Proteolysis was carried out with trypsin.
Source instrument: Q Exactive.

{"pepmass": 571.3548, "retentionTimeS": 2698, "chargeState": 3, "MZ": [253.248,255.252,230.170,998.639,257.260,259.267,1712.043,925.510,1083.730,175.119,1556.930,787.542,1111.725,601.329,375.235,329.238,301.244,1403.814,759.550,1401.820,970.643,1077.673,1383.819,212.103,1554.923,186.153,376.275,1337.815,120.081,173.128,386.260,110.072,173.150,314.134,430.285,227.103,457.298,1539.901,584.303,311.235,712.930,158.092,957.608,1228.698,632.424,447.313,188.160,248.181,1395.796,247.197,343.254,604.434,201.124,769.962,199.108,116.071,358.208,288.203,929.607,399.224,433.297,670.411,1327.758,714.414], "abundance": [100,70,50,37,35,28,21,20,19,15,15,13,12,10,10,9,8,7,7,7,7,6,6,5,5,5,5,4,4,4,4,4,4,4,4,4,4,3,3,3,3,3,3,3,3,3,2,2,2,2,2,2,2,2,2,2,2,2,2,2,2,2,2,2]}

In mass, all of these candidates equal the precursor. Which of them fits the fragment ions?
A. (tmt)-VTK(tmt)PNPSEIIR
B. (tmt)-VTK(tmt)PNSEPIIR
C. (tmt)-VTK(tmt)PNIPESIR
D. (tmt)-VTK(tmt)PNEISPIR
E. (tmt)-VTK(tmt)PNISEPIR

It's C: (tmt)-VTK(tmt)PNIPESIR. Tally of matched b and y ions: 10 for A, 10 for B, 14 for C, 10 for D and 12 for E.

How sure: 99%
Peak assignments:
y1-NH3 158.092
y1 175.119
whole tag 230.170
y2 288.203
a1 301.244
internal-PES 314.134
b1 329.238
y3-NH3 358.208
y3 375.235
b2 430.285
y5-NH3 584.303
y5 601.329
internal-TK(tmt)PN 670.411
b9++ 712.930
y6 714.414
a3 759.550
b3 787.542
y8 925.510
a5 970.643
b5 998.639
a6 1083.730
b6 1111.725
b8 1337.815
y10 1383.819
p 1712.043